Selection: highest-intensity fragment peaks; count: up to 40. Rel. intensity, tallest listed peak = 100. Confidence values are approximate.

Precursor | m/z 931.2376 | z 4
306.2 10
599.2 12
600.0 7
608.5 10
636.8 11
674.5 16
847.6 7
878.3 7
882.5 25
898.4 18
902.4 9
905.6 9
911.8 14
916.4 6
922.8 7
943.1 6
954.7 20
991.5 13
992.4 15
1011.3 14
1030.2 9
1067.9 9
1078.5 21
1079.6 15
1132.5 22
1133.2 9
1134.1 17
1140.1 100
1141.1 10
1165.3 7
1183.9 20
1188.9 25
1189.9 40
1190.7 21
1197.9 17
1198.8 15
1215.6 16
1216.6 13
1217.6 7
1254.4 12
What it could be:
1. (+304.21)-EAATAVEQEK(+304.21)EILLEMIHSIQNSQDMR (almost certain, 99%)
Elemental formula: C146[13C]14H267N39[15N]4O53S2
Calculated monoisotopic mass: 3720.9312 Da
Explained intensity: 46%
Backbone bonds with an ion: 14 of 26
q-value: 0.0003
Protein: BAG family molecular chaperone regulator 2 (BAG2, O95816)
Location: 44-70
Taxon: Homo sapiens
Stretches of unproven order: E1-A5, Q8-E11, Q21-D25, M26-R27
Explained peaks: {"306.2": "y2 +MR", "878.3": "y7", "991.5": "y8 +I", "1078.5": "y9 +S", "1215.6": "y10 +H", "608.5": "y10²⁺", "916.4": "y20³⁺", "992.4": "y22³⁺ +VE", "847.6": "b6", "898.4": "b11²⁺", "954.7": "b12²⁺ +I", "1011.3": "b13²⁺ +L", "1067.9": "b14²⁺ +L", "1132.5": "b15²⁺ +E", "1197.9": "b16²⁺ +M", "1254.4": "b17²⁺ +I", "882.5": "b18³⁺ +H", "1188.9": "b16-H2O²⁺", "1079.6": "y9 M+1", "1216.6": "y10 M+1"}

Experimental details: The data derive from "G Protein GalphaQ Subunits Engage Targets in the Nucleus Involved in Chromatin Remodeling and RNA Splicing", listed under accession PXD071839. The sample derives from Homo sapiens. Sample conditions: strain: HEK293A; material: cells; extract: streptavidin pulldown of biotinylated proteins; multiplexed conditions: Galphaq(Q209L)-TurboID, Galphaq(wild type)-TurboID, TurboID-CaaX control. Proteins were subjected to digestion with trypsin. How were the spectra acquired? On Orbitrap Fusion, using CID. Fragments were measured at unit resolution, so match them within 0.5 m/z.